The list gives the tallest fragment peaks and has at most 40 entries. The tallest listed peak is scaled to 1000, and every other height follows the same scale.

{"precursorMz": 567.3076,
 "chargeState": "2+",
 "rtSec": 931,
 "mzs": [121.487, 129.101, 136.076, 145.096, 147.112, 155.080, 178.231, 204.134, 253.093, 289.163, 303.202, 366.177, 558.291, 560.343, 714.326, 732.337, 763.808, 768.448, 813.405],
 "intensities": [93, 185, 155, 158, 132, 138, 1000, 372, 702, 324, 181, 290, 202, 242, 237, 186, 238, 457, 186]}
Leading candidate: DHIHAGTVVGK (99%)
Molecular formula: C49H80N16O15; Mass error: +1.5 ppm; Share of listed intensity explained: 50%; Residues the ladder does not order: D1-H2, H4-A5, G6-T7
Peaks accounted for: 129.101 (y1-18), 147.112 (y1), 204.134 (y2), 253.093 (b2), 303.202 (y3), 366.177 (b3), 560.343 (y6), 714.326 (b7-18), 732.337 (b7), 813.405 (b8-18)

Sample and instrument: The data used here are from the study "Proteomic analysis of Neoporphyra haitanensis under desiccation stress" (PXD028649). The sample is from Pyropia haitanensis. Sample conditions: material: thalli; treatment: desiccation to 5% relative water content. Digested with trypsin. Fragmentation by HCD; spectra measured on Orbitrap Fusion Lumos.